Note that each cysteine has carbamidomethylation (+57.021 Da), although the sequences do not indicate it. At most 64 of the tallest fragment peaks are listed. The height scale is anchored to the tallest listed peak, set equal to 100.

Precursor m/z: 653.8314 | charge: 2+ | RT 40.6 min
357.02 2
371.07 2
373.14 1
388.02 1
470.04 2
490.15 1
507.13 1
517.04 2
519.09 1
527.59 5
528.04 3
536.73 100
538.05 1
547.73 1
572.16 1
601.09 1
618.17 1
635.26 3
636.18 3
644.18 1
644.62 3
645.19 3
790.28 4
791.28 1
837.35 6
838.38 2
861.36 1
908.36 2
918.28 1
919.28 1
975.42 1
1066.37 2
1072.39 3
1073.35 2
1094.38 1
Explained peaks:
790.28  y7
1072.39  y11
536.73  y11^2
517.04  b6
527.59  y11-H2O^2
644.62  parent-H2O^2
791.28  y7 iso1
1073.35  y11 iso1
Proposed sequence: YAPGGAGTINMVR (0.99)
PTMs: none
Chemical formula: C56H91N17O17S
Calculated monoisotopic mass: 1305.6500 Da
Precursor error: -1.3 ppm

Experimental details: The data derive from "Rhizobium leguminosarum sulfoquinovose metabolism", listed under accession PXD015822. Derived from Rhizobium cf. leguminosarum. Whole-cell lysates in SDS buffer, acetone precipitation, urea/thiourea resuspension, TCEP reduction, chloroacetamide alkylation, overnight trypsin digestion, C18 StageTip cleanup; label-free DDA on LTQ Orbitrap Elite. Recorded for this sample: material: whole cell lysate; treatment: sulfoquinovose. Protease used: trypsin. Data were collected with CID fragmentation on LTQ Orbitrap Elite. Fragment m/z values are accurate only to about 0.5.